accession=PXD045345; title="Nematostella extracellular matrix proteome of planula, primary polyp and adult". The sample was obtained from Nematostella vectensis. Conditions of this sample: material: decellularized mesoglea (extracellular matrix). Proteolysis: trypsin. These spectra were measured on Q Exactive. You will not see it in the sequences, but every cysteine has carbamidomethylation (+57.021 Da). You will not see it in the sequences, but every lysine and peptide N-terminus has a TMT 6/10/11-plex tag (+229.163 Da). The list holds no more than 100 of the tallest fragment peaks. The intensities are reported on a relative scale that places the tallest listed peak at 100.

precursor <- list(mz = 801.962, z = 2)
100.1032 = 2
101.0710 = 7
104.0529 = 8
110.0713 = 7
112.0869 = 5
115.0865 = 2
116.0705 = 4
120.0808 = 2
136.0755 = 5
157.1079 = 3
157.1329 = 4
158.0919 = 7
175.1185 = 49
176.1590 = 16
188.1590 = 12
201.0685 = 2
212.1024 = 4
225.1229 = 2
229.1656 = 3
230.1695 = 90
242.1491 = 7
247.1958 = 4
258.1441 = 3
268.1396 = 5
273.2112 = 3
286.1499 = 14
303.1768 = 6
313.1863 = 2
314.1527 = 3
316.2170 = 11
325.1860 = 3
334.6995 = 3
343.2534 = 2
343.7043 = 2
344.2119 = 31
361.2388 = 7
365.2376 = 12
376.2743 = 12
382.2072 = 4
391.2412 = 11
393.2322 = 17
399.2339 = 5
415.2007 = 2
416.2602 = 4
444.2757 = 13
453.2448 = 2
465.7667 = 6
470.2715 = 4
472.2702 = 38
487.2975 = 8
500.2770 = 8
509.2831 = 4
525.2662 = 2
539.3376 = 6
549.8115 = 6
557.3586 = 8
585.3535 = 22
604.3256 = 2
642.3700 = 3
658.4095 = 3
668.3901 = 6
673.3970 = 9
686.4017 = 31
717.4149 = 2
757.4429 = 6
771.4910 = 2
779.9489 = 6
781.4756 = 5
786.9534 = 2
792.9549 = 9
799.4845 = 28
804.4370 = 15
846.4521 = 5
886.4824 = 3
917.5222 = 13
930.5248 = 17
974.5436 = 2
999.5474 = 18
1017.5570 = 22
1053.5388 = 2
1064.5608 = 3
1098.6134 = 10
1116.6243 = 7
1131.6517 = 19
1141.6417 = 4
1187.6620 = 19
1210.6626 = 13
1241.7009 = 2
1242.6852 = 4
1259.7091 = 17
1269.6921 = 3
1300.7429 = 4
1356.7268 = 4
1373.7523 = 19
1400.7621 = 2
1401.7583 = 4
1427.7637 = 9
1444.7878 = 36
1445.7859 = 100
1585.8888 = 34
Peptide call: NQLTLMSVALQR
Match confidence: very high
Modified residues: only the fixed ones
Molecular formula: C66[13C]4H124N19[15N]O20S
Calculated mass: 1601.9126 Da
Explained intensity: 57%
Backbone bonds with an ion: 11 of 11
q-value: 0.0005
Source protein: Eukaryotic translation initiation factor 3 subunit A (v1g190699, A7SK48)
Organism: Nematostella vectensis
Measured neutral mass: 1601.909 Da
Assigned peaks: 175.12 y1 | 303.18 y2 | 416.26 y3 | 487.30 y4 | 673.40 y6 | 804.44 y7 | 917.52 y8 | 1131.65 y10 | 1259.71 y11 | 344.21 b1 | 472.27 b2 | 585.35 b3 | 686.40 b4 | 799.48 b5 | 930.52 b6 | 1017.56 b7 | 1116.62 b8 | 1187.66 b9 | 1300.74 b10 | 157.11 y1-H2O | 158.09 y1-NH3 | 286.15 y2-NH3 | 399.23 y3-NH3 | 470.27 y4-NH3 | 1241.70 y11-H2O | 1242.69 y11-NH3 | 668.39 b4-H2O | 781.48 b5-H2O | 999.55 b7-H2O | 1098.61 b8-H2O | 316.22 a1 | 444.28 a2 | 557.36 a3 | 658.41 a4 | 771.49 a5 | 792.95 prec-H2O++ | 242.15 int QL | 258.14 int SVA | 313.19 int ALQ | 101.07 imm(Q) | 104.05 imm(M) | 112.09 imm(R-NH3) | 230.17 cleaved tag